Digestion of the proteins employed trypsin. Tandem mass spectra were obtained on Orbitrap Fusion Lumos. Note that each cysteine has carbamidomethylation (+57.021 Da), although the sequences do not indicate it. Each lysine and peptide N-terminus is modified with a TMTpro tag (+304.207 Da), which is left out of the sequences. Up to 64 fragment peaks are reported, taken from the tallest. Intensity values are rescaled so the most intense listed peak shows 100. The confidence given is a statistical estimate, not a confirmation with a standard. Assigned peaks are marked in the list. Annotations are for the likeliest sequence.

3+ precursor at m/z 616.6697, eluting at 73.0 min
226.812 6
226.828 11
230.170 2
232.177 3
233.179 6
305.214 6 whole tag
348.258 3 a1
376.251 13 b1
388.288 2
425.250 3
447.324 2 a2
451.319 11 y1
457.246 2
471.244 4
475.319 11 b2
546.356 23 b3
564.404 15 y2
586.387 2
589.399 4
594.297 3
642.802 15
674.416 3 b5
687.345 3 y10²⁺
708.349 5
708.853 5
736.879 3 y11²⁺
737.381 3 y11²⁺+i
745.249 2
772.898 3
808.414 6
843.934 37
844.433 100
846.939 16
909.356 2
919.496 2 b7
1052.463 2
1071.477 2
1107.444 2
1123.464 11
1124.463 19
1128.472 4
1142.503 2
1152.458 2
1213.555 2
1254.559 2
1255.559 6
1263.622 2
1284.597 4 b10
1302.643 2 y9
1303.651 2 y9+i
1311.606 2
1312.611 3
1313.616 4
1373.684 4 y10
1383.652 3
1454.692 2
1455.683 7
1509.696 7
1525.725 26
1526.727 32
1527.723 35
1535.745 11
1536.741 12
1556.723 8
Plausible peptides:
  AVAAGMNPMDLK, carrying a sodium ion in place of a proton (+21.982 Da) at an undetermined site: strong
Observed mass: 1846.987 Da